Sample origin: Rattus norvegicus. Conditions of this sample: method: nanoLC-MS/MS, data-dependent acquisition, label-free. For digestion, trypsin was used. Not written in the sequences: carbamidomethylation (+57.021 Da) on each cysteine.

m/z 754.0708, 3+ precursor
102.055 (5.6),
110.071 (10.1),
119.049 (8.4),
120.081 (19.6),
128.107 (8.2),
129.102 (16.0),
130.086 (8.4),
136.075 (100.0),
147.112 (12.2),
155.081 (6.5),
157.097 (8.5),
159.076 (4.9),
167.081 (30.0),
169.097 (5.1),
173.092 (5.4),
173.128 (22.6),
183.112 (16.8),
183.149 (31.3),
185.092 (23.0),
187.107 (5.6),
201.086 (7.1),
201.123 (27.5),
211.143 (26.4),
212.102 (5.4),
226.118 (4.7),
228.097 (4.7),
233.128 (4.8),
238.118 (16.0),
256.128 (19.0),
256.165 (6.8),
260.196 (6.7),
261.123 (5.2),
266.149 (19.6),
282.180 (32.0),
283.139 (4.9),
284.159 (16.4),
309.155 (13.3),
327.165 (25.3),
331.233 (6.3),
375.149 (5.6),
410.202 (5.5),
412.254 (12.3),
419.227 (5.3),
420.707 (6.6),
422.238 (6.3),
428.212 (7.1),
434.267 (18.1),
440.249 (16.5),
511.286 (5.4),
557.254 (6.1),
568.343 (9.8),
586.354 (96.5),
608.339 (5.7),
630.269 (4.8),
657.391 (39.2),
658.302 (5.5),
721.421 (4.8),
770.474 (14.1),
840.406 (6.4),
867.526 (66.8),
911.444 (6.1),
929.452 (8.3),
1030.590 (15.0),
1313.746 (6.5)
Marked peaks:
102.055: imm(E)
129.102: y1-H2O
130.086: y1-NH3
136.075: imm(Y)
147.112: y1
155.081: internal-PG
157.097: internal-PS-CO
159.076: internal-SA
167.081: internal-PS-H2O
169.097: internal-AP
173.092: internal-TA
173.128: a2
183.112: b2-H2O
183.149: internal-PL-CO
185.092: internal-PS
187.107: internal-VS
201.086: internal-AE
201.123: b2
211.143: internal-PL
226.118: internal-APG
233.128: internal-YP-CO
238.118: internal-APS-H2O
256.128: internal-APS
260.196: y2
261.123: internal-YP
266.149: internal-PSV-H2O
282.180: b3-H2O
284.159: internal-PSV
327.165: internal-APGT
331.233: y3
375.149: internal-SSAE
434.267: y9^2
440.249: internal-PGTAL
568.343: y6-H2O
586.354: y6
657.391: y7
770.474: y8
867.526: y9
929.452: b10-H2O
1030.590: y10
1313.746: y13
Likeliest peptide: VTVSSAETTAPSVYPLAPGTALK - strong, 90%
Mods: none; Formula: C101H166N24O34; Calculated mass: 2259.1998 Da; Matched intensity: 83%; Bonds covered: 10 of 22; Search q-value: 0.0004; Precursor neutral mass: 2259.191 Da; Stretches of unproven order: V1-T2, V3-A10, P11-V13, P18-T20